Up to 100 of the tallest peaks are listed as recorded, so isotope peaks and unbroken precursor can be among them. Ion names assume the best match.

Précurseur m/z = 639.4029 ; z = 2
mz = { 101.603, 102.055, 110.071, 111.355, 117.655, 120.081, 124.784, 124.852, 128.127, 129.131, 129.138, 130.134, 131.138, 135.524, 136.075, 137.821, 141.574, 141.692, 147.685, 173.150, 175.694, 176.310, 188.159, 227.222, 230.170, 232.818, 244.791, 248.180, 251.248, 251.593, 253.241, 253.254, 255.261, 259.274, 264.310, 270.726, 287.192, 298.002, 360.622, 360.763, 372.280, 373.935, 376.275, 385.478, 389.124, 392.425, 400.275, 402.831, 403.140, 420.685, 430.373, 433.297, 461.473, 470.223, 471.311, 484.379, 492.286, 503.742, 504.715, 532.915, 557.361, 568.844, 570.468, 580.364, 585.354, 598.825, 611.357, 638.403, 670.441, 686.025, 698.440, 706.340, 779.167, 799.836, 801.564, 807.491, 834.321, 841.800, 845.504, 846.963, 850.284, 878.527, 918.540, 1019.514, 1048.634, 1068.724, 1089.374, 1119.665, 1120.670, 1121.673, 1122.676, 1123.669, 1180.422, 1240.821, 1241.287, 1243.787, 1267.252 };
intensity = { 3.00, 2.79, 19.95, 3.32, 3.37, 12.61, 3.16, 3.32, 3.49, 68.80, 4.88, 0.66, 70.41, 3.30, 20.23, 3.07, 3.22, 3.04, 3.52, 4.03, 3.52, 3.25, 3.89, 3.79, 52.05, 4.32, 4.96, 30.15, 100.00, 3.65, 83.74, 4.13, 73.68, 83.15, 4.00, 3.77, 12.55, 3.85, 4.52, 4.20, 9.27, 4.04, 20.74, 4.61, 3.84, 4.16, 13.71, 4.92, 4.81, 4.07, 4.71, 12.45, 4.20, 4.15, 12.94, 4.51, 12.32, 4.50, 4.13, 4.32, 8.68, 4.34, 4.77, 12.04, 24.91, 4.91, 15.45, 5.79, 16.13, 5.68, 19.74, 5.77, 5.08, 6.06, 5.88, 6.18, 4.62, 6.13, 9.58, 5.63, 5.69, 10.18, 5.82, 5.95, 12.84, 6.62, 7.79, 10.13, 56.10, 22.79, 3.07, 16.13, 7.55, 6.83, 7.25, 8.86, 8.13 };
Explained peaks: 376.275: y(1), 433.297: y(2), 580.364: y(3), 807.491: y(5), 878.527: y(6), 287.192: b(1), 400.275: b(2), 471.311: b(3), 585.354: b(4), 698.440: b(5), 845.504: b(6), 372.280: a(2), 557.361: a(4), 670.441: a(5), 120.081: F immonium, 230.170: intact tag, 128.127: reporter ion, 129.131: reporter ion, 129.138: reporter ion, 130.134: reporter ion, 131.138: reporter ion
Best match: (+229.16)-GLANLFGK(+229.16) (confidence 0.99)
Mods: a TMT 6/10/11-plex tag on the N-terminus and a TMT 6/10/11-plex tag on K8
Molecular formula: C54[13C]8H102N12[15N]2O14
Calculated monoisotopic mass: 1276.7909 Da
Matched intensity: 32%
Bond coverage: 7 of 7
Taxon: Mytilus galloprovincialis
Measured neutral mass: 1276.791 Da
Residues whose order the peaks leave open: none

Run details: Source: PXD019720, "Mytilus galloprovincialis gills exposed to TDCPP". Sample origin: Mytilus galloprovincialis. Sample conditions: run type: fraction series; material: gills; mixed conditions: control, solvent control (acetone) and TDCPP 10 µg/L at 7 and 28 days; extract: high pH reversed-phase peptide fraction; fraction: fraction 8. The peptides result from digestion with trypsin. Spectra were acquired on LTQ Orbitrap Elite.